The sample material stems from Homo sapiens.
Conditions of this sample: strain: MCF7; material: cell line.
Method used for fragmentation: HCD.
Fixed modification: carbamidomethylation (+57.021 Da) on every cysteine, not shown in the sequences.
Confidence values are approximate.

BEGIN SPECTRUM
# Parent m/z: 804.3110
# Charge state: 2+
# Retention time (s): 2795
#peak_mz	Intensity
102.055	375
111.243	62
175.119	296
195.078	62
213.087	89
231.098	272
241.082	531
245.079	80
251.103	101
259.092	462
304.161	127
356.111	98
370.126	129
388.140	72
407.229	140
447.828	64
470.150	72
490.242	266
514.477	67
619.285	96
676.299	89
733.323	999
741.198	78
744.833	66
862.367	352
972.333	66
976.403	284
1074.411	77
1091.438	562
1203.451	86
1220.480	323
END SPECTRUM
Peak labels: 733.323: y6; 1091.438: y9; 241.082: b2-H2O; 259.092: b2; 102.055: a1; 862.367: y7; 1220.480: y10; 175.119: y1; 976.403: y8; 231.098: a2; 490.242: y3; 370.126: b3-H2O; 304.161: y2; 619.285: y4; 676.299: y5; 1203.451: y10-NH3; 245.079: int ED; 1074.411: y9-NH3; 388.140: b3
ID: EEEEDNEGGEWER [almost certain]
Mods: none; Theoretical neutral mass: 1606.6019 Da; Explained intensity: 85%; Cleavages seen: 11 of 12; Order not shown by the fragments: none